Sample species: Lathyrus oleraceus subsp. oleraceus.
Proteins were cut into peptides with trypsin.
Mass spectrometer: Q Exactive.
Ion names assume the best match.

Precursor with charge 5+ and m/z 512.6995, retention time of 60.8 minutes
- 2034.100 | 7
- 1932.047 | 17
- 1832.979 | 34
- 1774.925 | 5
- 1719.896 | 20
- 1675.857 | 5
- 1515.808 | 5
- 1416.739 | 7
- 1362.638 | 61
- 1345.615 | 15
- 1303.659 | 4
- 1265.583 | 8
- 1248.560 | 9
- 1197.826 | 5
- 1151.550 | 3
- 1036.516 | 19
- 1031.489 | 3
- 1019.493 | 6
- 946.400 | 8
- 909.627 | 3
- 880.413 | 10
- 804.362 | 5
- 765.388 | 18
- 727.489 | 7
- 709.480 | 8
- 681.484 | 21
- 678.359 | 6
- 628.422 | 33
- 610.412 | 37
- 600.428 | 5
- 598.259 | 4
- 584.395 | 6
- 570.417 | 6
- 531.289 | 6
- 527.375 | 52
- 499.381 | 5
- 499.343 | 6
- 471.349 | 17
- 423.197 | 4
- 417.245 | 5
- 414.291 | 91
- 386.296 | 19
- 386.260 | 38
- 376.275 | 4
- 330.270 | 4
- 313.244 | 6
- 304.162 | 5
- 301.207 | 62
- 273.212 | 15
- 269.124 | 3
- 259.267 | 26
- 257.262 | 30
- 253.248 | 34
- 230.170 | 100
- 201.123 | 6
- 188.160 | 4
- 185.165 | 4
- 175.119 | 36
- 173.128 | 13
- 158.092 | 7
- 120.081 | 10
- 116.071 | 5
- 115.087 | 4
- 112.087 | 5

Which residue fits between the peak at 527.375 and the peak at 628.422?
Here the gap is 101.047, a match for threonine (T) with its residue mass of 101.048.

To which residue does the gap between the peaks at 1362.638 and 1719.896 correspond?
The two peaks differ by 357.258; this matches lysine (K) with a TMT 6/10/11-plex tag, residue mass 357.258.

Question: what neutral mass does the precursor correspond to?
2558.461 Da, calculated as (m/z − 1.00728) × 5.

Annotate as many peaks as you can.
112.087 R-NH3 immonium; 120.081 F immonium; 158.092 y1-NH3; 173.128 int TV-CO; 175.119 y1; 201.123 int TV; 230.170 whole tag; 273.212 a1; 301.207 b1; 304.162 y2; 386.296 a2; 414.291 b2; 417.245 y3; 471.349 int LK(+229.16); 499.381 a3; 527.375 b3; 531.289 y4; 570.417 int VLK(+229.16); 598.259 int PNDRD; 600.428 a4; 610.412 b4-H2O; 628.422 b4; 678.359 y5; 709.480 b5-H2O; 727.489 b5; 765.388 y6; 880.413 y7; 1019.493 y8-NH3; 1036.516 y8; 1151.550 y9; 1197.826 b7; 1248.560 y10-NH3; 1265.583 y10; 1345.615 y11-NH3; 1362.638 y11; 1719.896 y12; 1832.979 y13; 1932.047 y14

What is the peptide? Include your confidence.
#1 (+229.16)-AILTVLK(+229.16)PNDRDSFNLER, probability 99%

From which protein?
Cupin type-1 domain-containing protein (KIW84_050650, A0A9D5AEW2, Pisum sativum), residues 104 to 121; number of other genes with the same peptide: 1.